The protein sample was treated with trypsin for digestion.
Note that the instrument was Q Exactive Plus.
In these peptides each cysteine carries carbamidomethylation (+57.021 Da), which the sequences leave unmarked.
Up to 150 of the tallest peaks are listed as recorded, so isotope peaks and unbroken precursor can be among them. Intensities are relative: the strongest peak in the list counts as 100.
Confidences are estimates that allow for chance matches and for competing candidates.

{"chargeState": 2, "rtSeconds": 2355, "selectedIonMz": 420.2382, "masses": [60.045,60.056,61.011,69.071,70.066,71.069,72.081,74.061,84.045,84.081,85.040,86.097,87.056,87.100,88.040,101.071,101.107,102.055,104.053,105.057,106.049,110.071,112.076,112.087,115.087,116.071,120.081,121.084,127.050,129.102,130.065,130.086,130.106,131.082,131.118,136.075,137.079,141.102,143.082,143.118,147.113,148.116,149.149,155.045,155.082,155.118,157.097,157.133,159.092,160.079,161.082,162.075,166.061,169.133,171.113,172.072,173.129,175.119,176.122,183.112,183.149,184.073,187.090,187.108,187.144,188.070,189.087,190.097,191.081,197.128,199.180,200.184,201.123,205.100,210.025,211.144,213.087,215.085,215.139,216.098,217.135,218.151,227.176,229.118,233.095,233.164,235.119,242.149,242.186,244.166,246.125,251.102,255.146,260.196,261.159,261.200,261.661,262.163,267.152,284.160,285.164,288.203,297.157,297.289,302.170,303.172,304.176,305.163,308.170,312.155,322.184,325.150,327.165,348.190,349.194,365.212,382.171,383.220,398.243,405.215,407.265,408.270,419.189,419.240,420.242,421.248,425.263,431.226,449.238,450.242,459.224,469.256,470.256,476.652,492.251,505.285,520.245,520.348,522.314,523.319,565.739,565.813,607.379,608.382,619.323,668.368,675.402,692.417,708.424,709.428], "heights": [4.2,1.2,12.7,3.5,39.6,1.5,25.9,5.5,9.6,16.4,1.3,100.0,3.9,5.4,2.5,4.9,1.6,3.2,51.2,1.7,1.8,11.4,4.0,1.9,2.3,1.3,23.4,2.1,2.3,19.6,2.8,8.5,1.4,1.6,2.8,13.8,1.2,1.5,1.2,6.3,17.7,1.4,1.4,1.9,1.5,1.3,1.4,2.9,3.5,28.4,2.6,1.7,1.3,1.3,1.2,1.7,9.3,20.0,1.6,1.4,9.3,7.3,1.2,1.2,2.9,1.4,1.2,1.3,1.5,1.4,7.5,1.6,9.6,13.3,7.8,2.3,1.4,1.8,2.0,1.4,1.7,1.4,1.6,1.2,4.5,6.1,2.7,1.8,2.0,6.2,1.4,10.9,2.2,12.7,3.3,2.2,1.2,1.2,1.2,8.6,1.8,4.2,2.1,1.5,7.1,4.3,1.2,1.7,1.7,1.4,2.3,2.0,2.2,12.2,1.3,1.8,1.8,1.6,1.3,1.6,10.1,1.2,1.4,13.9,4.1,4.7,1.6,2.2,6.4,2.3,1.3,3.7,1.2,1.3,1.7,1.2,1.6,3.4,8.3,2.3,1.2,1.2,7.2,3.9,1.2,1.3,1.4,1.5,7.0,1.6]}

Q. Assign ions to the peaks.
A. 147.113 y1, 260.196 y2, 407.265 y3, 520.348 y4, 607.379 y5, 708.424 y6, 233.095 b2, 129.102 y1-H2O, 130.086 y1-NH3, 242.186 y2-H2O, 215.085 b2-H2O, 205.100 a2, 284.160 internal-TSL-H2O, 302.170 internal-TSL, 348.190 internal-SLF, 449.238 internal-TSLF, 60.045 imm S, 74.061 imm T, 84.081 imm K-NH3, 86.097 imm L/I, 101.107 imm K, 104.053 imm M, 120.081 imm F, 87.100 imm L/I M+1, 105.057 imm M M+1, 121.084 imm F M+1, 130.106 y1-H2O M+1, 148.116 y1 M+1, 261.200 y2 M+1, 285.164 internal-TSL-H2O M+1, 349.194 internal-SLF M+1, 408.270 y3 M+1, 450.242 internal-TSLF M+1, 608.382 y5 M+1, 709.428 y6 M+1

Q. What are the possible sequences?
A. MTSLFIK (99%)